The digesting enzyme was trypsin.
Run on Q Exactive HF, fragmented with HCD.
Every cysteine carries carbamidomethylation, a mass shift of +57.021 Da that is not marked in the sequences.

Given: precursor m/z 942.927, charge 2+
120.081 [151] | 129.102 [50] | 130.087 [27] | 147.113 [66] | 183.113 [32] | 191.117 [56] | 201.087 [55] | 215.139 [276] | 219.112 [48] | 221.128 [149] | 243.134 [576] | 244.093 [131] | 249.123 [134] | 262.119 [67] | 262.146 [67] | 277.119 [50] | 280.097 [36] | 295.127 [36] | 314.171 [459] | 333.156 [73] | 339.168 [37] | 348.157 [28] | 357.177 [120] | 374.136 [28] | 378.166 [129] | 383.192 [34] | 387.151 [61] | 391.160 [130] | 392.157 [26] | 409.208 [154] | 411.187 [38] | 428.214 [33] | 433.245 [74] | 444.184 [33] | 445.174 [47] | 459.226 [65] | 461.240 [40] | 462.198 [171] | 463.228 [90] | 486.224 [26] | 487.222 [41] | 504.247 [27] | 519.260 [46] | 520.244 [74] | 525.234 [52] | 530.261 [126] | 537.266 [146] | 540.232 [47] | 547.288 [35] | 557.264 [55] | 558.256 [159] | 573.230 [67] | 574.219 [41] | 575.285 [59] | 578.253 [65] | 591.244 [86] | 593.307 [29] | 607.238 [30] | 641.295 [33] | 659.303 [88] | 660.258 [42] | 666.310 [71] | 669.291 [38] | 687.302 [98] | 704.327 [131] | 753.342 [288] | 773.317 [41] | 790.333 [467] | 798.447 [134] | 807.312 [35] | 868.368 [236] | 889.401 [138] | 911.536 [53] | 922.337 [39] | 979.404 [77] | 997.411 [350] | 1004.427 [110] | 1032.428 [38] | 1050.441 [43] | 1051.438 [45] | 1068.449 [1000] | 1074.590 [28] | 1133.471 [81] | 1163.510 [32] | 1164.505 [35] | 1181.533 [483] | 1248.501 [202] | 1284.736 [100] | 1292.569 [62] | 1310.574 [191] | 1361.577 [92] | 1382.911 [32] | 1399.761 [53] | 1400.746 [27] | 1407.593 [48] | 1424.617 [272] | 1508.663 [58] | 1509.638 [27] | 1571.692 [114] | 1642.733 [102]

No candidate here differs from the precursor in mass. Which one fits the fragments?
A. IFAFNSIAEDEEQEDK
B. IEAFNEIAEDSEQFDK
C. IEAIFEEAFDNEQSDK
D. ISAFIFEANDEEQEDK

Choice B (IEAFNEIAEDSEQFDK).

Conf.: almost certain, 99%
Ions assigned: 1068.449 [y9], 243.134 [b2], 1181.533 [y10], 314.171 [b3], 997.411 [y8], 753.342 [y6], 215.139 [a2], 1424.617 [y12], 868.368 [y7], 1310.574 [y11], 462.198 [int(EAFN)], 558.256 [b5-NH3], 409.208 [y3], 120.081 [Imm-F], 537.266 [y4], 704.327 [b6], 244.093 [int(NE)], 391.160 [int(FNE)], 357.177 [int(NEI)], 1571.692 [y13], 1642.733 [y14], 687.302 [b6-NH3], 979.404 [y8-H2O], 433.245 [a4], 520.244 [y4-NH3], 333.156 [int(AFN)], 666.310 [y5], 262.119 [int(FN)], 147.113 [y1], 1292.569 [y11-H2O], 575.285 [b5], 191.117 [int(AF-CO)], 201.087 [int(EA)], 129.102 [y1-H2O], 1407.593 [y12-NH3], 219.112 [int(AF)], 519.260 [y4-H2O], 1051.438 [y9-H2O isotope], 1050.441 [y9-H2O], 461.240 [b4], 339.168 [int(NEI-H2O)], 547.288 [a5], 1164.505 [y10-NH3], 428.214 [int(NEIA)], 348.157 [int(EAF)], 504.247 [int(FNEI)], 130.087 [y1-NH3]